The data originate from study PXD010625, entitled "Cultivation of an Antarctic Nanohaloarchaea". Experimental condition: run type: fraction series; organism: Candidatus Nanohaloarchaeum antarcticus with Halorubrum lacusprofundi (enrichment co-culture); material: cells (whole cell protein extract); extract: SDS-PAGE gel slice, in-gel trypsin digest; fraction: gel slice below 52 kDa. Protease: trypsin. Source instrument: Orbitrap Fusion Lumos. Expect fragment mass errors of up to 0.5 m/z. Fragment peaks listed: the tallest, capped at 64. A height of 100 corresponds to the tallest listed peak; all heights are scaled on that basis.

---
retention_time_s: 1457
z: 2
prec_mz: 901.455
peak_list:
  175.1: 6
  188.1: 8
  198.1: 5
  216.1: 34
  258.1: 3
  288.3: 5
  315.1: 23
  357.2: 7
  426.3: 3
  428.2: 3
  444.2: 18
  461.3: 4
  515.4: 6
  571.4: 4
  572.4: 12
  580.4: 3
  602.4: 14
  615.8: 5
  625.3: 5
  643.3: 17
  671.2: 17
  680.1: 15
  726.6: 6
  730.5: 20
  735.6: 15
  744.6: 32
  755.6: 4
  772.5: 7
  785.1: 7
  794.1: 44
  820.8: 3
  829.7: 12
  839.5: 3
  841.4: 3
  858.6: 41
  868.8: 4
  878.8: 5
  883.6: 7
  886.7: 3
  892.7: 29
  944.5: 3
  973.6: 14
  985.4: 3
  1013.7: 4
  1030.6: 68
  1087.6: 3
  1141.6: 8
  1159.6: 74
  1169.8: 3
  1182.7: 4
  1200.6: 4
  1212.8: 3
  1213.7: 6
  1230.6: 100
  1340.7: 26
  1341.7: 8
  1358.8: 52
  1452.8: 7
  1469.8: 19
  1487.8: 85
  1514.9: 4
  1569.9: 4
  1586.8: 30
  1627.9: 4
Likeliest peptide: (+57.02)-SAVEQAEGDKQSNIIR
ID confidence: favoured, 70%
Close rivals: none of these - outside chance, 30%
Measured neutral mass: 1800.895 Da
What each peak is:
175.1  y1
288.3  y2
515.4  y4
602.4  y5
730.5  y6
858.6  y7
973.6  y8
1030.6  y9
1159.6  y10
580.4  y10 2+
1230.6  y11
615.8  y11 2+
1358.8  y12
680.1  y12 2+
1487.8  y13
744.6  y13 2+
1586.8  y14
794.1  y14 2+
829.7  y15 2+
216.1  b2
315.1  b3
444.2  b4
572.4  b5
643.3  b6
772.5  b7
944.5  b9
1200.6  b11
1514.9  b14
1627.9  b15
841.4  y7-NH3
1013.7  y9-NH3
1141.6  y10-H2O
571.4  y10-H2O 2+
1213.7  y11-NH3
1340.7  y12-H2O
1469.8  y13-H2O
735.6  y13-H2O 2+
1569.9  y14-NH3
198.1  b2-H2O
426.3  b4-H2O
625.3  b6-H2O
1182.7  b11-H2O
188.1  a2
892.7  precursor-H2O 2+